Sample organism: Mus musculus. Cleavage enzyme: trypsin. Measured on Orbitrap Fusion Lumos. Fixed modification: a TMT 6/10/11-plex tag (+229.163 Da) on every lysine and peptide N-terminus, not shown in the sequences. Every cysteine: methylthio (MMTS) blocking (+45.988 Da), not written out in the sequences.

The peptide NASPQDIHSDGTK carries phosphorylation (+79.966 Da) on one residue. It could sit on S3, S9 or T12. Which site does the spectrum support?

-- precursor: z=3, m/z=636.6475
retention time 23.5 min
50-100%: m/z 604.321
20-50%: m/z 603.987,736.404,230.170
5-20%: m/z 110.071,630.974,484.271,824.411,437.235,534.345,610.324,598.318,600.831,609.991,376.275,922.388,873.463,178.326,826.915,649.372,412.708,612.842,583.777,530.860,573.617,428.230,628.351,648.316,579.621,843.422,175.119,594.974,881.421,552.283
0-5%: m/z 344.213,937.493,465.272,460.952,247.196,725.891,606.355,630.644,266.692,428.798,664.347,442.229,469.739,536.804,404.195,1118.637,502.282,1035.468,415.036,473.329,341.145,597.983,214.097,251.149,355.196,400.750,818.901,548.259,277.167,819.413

S3 is the modified position, so the peptide reads NAS[Phospho]PQDIHSDGTK. S3, not S9, is consistent with y6++ at 437.235, y5 at 736.404 and b6 at 922.388. The evidence from y6++ at 437.235, y3 at 534.345 and y5 at 736.404 fits S3 and not T12.

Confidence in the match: 99%
Labelled peaks: 603.987 (p-H3PO4+++) | 736.404 (y5) | 230.170 (intact tag) | 110.071 (imm(H)) | 630.974 (p-NH3+++) | 484.271 (b3-H3PO4) | 824.411 (b6-H3PO4) | 437.235 (y6++) | 534.345 (y3) | 376.275 (y1) | 922.388 (b6) | 873.463 (y6) | 649.372 (y4) | 428.230 (y6-H2O++) | 344.213 (b1) | 937.493 (b7-H3PO4) | 630.644 (p-H2O+++) | 1035.468 (b7) | 341.145 (PQD internal)